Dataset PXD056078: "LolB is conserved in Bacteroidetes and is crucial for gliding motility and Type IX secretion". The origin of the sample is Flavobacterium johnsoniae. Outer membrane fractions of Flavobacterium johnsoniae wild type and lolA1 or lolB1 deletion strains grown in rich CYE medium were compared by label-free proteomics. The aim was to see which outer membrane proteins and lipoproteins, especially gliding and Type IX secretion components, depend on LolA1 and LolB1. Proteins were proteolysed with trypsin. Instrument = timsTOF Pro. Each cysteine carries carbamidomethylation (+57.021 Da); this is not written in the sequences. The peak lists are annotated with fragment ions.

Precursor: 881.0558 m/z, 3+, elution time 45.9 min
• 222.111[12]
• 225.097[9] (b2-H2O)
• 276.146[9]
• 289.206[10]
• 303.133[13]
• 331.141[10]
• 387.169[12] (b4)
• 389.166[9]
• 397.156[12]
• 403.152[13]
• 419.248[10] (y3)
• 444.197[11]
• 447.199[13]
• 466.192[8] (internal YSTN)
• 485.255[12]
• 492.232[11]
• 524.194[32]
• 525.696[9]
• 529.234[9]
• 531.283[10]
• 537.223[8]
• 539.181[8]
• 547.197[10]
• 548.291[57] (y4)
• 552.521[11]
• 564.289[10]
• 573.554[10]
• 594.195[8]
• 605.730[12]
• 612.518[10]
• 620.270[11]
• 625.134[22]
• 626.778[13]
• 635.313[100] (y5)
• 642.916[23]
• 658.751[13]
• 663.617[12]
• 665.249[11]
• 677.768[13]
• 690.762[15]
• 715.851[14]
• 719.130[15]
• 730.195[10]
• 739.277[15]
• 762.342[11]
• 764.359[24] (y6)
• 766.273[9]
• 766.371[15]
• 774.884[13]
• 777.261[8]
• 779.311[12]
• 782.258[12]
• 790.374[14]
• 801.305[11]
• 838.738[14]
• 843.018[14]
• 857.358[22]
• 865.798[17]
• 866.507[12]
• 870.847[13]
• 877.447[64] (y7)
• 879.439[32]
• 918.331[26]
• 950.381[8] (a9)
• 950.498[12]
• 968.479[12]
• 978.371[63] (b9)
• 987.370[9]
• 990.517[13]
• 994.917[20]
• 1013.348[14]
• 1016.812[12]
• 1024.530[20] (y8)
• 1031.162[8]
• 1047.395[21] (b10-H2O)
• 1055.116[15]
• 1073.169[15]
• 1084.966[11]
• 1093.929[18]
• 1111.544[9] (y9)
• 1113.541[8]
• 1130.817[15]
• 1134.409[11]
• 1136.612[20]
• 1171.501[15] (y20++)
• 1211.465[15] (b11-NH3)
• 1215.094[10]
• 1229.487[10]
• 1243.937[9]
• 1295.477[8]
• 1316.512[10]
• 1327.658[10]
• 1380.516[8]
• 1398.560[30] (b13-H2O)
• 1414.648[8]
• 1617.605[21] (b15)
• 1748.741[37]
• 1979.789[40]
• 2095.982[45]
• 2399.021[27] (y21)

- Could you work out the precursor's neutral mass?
  Using (m/z − 1.00728) × 3, the mass is 2640.146 Da.

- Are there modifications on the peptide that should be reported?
  No, there is none to report.

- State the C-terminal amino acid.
  Arginine, i.e. R.

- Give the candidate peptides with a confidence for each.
  NQGSSGTCWSYSTNSFLESEMIR (confidence 0.99)

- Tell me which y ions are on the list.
  y3, y4, y5, y6, y7, y8, y9, y20 and y21.

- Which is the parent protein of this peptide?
  Aminopeptidase (SAMN05444388_101787, A0A1M6Q3V5), residues 59 to 81.

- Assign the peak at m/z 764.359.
  At m/z 764.359 the ion is y6, which denotes the last 6 residues (ESEMIR), charge 1+.

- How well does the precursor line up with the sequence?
  Theoretical m/z 881.0480; mass error +8.9 ppm.